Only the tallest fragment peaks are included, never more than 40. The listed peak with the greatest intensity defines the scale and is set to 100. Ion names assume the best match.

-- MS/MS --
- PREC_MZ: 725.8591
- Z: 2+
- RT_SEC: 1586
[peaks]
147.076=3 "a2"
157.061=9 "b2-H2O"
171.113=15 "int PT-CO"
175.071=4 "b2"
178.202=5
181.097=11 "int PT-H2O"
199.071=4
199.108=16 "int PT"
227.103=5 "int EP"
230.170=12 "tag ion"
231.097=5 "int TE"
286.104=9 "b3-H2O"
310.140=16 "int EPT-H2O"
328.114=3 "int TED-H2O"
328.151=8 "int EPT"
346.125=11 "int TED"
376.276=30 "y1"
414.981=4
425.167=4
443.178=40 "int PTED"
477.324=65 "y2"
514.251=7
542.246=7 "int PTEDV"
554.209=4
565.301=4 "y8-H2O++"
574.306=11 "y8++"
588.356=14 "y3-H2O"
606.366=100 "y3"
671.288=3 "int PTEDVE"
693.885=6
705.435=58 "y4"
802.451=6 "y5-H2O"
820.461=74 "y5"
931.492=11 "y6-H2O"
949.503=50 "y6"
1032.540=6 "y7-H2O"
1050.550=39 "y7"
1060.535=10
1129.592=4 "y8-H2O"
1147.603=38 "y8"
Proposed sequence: SSEPTEDVETK[TMT6plex] (confidence 0.99)
Mods: a TMT 6/10/11-plex tag on K11
Chemical formula: C57[13C]4H100N13[15N]O26
Calculated mass: 1449.7038 Da
Explained intensity: 94%
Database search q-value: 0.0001
Neutral mass: 1449.704 Da

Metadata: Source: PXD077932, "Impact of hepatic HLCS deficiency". Material from Mus musculus was analysed. Sample details: run type: fraction series; material: liver; genotype: Hlcs floxed; time: 24 h fasted; tmt mix: eGFP-injected control and iCre-injected Hlcs liver knockout; fraction: 8. Peptides were produced with trypsin as the protease. Instrument: Orbitrap Fusion Lumos, HCD.